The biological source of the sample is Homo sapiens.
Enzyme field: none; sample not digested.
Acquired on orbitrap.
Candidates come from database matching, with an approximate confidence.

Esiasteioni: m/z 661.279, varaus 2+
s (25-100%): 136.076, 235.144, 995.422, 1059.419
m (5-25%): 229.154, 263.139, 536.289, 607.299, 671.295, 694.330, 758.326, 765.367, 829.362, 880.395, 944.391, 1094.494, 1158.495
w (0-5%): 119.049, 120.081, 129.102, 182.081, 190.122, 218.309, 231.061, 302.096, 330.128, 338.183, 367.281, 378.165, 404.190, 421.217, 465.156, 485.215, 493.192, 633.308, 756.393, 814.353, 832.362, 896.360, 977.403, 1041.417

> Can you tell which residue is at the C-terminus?
Tyrosine, i.e. Y.

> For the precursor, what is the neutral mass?
Multiplying (m/z − 1.00728) by 2 gives a neutral mass of 1320.543 Da.

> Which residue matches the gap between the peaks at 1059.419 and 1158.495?
The peaks are 99.076 apart, matching valine (V) with residue mass 99.068.

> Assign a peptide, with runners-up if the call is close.
1. YVDDASWM[Oxidation]RY | very high

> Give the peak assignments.
imm Y: 136.076
a2+: 235.144
y8-CH4SO+: 995.422
y8+: 1059.419
y6-CH4SO+: 765.367
y5+: 758.326
y6+: 829.362
y7-CH4SO+: 880.395
b2+: 263.139
y5-CH4SO+: 694.330
y7+: 944.391
y9-CH4SO+: 1094.494
y4+: 671.295
y9+: 1158.495
y4-CH4SO+: 607.299
b3+: 378.165
y3+: 485.215
int DDA: 302.096
y2+: 338.183
b4+: 493.192
y8-H2O+: 1041.417
y3-CH4SO+: 421.217
y1+: 182.081
int DD: 231.061
int VDD: 330.128

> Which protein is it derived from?
General transcription factor 3C polypeptide 1 (GTF3C1, Q12789), residues 879 to 888.

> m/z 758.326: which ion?
At m/z 758.326: y5+, corresponding to the last 5 residues (SWMRY), charge 1+.